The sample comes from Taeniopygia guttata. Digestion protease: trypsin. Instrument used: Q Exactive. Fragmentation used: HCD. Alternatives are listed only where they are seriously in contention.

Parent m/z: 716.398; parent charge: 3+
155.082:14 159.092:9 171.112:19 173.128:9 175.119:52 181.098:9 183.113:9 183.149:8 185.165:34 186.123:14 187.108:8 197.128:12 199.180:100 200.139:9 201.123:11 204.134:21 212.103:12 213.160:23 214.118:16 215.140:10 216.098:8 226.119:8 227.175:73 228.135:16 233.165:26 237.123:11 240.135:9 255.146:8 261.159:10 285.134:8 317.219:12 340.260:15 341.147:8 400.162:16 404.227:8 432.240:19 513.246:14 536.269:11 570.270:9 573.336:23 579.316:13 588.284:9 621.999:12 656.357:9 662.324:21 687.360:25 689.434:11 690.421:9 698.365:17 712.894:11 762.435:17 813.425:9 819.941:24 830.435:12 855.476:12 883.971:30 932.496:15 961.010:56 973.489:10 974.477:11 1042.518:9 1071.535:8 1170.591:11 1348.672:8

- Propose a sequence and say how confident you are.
  LLGPGADVLLRPDAADGLLDR (0.99)

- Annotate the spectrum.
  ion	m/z
y1	175.119
y5	573.336
y8	830.435
y10	1042.518
y12^2+	656.357
y13^2+	712.894
y14^2+	762.435
y15^2+	819.941
y17^2+	883.971
y18^2+	932.496
y18^3+	621.999
y19^2+	961.010
b2	227.175
y10-17^2+	513.246
a2	199.180
int GP	155.082
int LG	171.112
int VL-28	185.165
int GPG	212.103
int VL	213.160
int PGA	226.119
int PGAD	341.147